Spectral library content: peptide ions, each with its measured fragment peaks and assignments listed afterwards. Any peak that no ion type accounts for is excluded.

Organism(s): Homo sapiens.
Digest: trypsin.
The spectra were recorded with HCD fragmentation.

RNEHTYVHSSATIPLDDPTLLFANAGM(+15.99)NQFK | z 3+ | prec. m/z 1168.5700
183.149 2 int. IP-CO
211.144 2 int. IP
294.180 4 y2
326.172 4 int. PLD
441.198 21 int. PLDD
519.250 16 b8++
536.280 3 y4
537.251 4 b4
553.759 5 b9-H2O++
562.763 7 b9++
597.276 9 b10-H2O++
606.279 6 b10++
632.793 13 b11-H2O++
638.305 4 b5
639.298 2 int. PLDDPT
641.800 14 b11++
676.339 5 y6-CH4SO
683.318 100 y5
692.322 30 b12++
726.857 4 y13-H2O++
739.859 31 b13-H2O++
747.375 2 y7-CH4SO
748.863 12 b13++
801.360 9 b6
811.378 6 y7
853.942 2 b15++
861.422 5 y8-CH4SO
900.430 28 b7
911.443 9 b16++
925.417 12 y8
932.460 6 y9-CH4SO
959.957 3 b17-H2O++
968.960 17 b17++
996.454 17 y9
1004.487 7 y18++
1037.493 12 b8
1059.504 6 b19-NH3++
1079.525 10 y10-CH4SO
1115.547 4 b20-H2O++
1124.534 7 b9
1143.522 22 y10
1181.094 6 b21++
1192.609 8 y11-CH4SO
1254.616 4 b22++
1256.606 13 y11
1282.599 5 b11
1365.630 5 b12-H2O
1369.686 2 y12
1383.634 2 b12
1452.719 2 y13-H2O
1468.735 12 a13
1478.692 2 b13-H2O
1496.719 33 b13
1503.797 10 y14-CH4SO
1567.789 21 y14
1618.826 2 y15-CH4SO
1682.828 4 y15
1936.899 4 b17
1943.977 7 y18-CH4SO
2007.987 16 y18
ID confidence: confident

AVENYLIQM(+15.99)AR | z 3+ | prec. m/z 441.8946
136.075 45 immonium Y
143.118 52 a2
158.092 6 y1-NH3
171.112 23 b2
175.119 23 y1
246.156 18 y2
300.154 8 b3
329.192 18 y3-CH4SO
343.161 6 int. VEN
386.203 10 a4
389.145 19 int. ENY-H2O
391.196 8 int. NYL
393.191 22 y3
407.155 18 int. ENY
414.197 16 b4
457.252 100 y4-CH4SO
504.222 12 y4-NH3
506.225 5 int. VENY
521.249 87 y4
549.266 13 a5
560.233 7 b5-NH3
570.335 91 y5-CH4SO
577.260 36 b5
634.333 63 y5
673.324 5 b6-NH3
683.419 17 y6-CH4SO
690.351 17 b6
747.417 12 y6
846.482 7 y7-CH4SO
ID confidence: confident